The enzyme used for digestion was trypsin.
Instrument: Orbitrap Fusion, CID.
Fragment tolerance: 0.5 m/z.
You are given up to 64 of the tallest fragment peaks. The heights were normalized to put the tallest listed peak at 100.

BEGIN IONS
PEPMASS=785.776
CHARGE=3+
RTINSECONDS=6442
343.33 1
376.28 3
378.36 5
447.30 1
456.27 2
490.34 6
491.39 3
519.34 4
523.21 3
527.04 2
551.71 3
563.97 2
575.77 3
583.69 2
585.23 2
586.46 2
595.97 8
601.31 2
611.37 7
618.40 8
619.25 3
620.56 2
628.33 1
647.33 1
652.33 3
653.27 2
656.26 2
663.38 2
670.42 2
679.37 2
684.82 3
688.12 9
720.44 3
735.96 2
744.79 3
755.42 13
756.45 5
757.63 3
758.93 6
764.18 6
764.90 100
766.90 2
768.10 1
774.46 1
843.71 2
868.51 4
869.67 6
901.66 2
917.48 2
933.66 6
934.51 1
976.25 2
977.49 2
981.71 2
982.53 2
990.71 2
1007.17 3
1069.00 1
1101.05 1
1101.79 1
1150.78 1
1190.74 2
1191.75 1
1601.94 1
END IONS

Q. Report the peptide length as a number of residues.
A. A total of 17 residues.

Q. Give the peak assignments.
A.
mz,ion
755.42,y4
688.12,b11(2+)
595.97,b9(2+)
618.40,y3
869.67,b14(2+)
933.66,b15(2+)
490.34,y2
378.36,y4(2+)
756.45,y4+i
868.51,y5
376.28,y1
652.33,b10(2+)
619.25,y3+i
1007.17,y16(2+)
1190.74,b9
1191.75,b9+i

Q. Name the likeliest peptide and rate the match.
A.
* [TMT6plex]-LIEM[Oxidation]ENSGALALLHQNK[TMT6plex] [almost certain]

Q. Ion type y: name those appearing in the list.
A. y1, y2, y3, y4, y5 and y16.